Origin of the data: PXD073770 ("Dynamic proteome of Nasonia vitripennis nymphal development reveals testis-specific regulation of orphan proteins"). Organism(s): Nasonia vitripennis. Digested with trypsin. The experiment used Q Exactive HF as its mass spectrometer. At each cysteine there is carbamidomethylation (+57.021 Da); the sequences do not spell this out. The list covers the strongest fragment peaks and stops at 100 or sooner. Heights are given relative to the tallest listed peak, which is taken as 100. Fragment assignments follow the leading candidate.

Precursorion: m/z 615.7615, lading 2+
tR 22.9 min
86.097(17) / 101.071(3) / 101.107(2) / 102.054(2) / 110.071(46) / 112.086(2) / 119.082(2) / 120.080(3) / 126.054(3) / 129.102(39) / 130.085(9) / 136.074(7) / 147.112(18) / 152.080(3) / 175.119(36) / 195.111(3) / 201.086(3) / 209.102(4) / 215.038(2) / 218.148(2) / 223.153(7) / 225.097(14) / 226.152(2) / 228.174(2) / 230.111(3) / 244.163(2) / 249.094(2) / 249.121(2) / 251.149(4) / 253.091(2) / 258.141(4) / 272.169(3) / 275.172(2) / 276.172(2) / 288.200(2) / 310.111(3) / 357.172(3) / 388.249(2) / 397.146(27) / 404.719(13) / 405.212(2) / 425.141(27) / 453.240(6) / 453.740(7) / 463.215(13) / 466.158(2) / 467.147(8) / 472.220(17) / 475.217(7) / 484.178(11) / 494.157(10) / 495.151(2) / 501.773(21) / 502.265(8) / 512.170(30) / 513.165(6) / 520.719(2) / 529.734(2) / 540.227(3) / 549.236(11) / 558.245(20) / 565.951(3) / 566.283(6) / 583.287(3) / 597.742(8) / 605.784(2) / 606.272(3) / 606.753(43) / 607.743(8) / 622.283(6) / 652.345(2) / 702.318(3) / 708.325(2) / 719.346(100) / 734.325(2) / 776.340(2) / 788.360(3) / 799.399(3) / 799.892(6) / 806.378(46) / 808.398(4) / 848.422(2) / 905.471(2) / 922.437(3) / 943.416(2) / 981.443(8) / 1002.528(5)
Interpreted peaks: 101.071 -> imm Q; 110.071 -> imm H; 112.086 -> imm R-NH3; 120.080 -> imm F; 175.119 -> y1; 225.097 -> internal HS; 253.091 -> internal DH; 310.111 -> internal GDH; 397.146 -> a4; 425.141 -> b4; 463.215 -> y8-H2O 2+; 472.220 -> y8 2+; 475.217 -> y4; 484.178 -> a5; 494.157 -> b5-H2O; 512.170 -> b5; 529.734 -> y9 2+; 549.236 -> y10-H2O 2+; 558.245 -> y10 2+; 606.753 -> parent-H2O 2+; 622.283 -> y5; 702.318 -> y6-NH3; 719.346 -> y6; 788.360 -> y7-H2O; 806.378 -> y7
Plausible peptides:
- DGDHSPFGQDR	99%
Molecular formula: C50H71N17O20; Mass error: +1.9 ppm; Intensity explained: 61%; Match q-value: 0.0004; Order not shown by the fragments: G8-D10